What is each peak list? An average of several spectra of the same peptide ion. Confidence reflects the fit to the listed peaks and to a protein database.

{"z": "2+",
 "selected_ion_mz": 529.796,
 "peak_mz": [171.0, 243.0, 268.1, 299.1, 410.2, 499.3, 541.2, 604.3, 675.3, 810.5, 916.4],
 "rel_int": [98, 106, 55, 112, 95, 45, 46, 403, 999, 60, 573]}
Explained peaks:
  604.3 y5
  675.3 y6
  916.4 y9
  243.0 a4
  541.2 a7
Leading candidate: AAAGLANLETK
Conf.: good
Calculated monoisotopic mass: 1057.5768 Da
Cleavages seen: 3 of 10
Order taken from the database: A3-L5, N7-K11

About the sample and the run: In terms of species, the sample is from Zea mays. Fragmentation was done with HCD. Fragment tolerance: 0.5 m/z.